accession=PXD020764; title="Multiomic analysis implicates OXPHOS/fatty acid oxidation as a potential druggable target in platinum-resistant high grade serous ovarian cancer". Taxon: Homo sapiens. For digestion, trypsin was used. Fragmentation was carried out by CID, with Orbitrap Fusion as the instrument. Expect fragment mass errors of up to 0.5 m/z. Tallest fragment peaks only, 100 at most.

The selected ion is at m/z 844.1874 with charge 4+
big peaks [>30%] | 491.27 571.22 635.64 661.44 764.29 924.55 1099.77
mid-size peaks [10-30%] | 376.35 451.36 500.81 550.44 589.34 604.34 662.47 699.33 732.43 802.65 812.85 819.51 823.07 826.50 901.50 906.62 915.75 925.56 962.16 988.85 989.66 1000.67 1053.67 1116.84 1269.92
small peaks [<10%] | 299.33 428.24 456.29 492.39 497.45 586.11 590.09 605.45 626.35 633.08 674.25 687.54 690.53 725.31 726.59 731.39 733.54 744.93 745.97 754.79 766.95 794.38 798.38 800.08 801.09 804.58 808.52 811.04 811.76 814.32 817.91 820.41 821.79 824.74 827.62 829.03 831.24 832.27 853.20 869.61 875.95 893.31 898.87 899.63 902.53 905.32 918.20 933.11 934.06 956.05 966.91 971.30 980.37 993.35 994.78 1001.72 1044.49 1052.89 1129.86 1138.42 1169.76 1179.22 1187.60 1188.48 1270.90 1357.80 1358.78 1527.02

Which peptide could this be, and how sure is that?
(+229.16)-SGGGSVGAVVVK(+42.01)QEPLEEDSPSSSSAGLDK(+229.16)
Match confidence: 0.99

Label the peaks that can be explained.
  376.35 y_1
  451.36 b_9^2+
  491.27 y_2
  492.39 y_2 iso1
  500.81 b_10^2+
  550.44 b_11^2+
  589.34 y_10^2+
  604.34 y_3
  605.45 y_3 iso1
  635.64 b_12^2+
  661.44 y_4
  662.47 y_4 iso1
  674.25 b_6
  699.33 b_13^2+
  731.39 b_7
  732.43 y_5
  733.54 y_5 iso1
  764.29 b_14^2+
  812.85 b_15^2+
  819.51 y_6
  820.41 y_6 iso1
  901.50 b_9
  902.53 b_9 iso1
  906.62 y_7
  924.55 y_16^2+
  988.85 y_17^2+ or b_18-H2O^2+
  993.35 y_8
  1000.67 b_10
  1001.72 b_10 iso1
  1138.42 y_19^2+
  1187.60 y_20^2+
  1269.92 b_12 or b_24-NH3^2+
  1527.02 b_14

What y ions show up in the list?
y1, y2, y3, y4, y5, y6, y7, y8, y10, y16, y19 and y20.

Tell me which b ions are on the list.
b6, b7, b9, b10, b11, b12, b13, b14 and b15.

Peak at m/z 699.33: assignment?
At m/z 699.33: b_13^2+, corresponding to the first 13 residues (SGGGSVGAVVVKQ), charge 2+.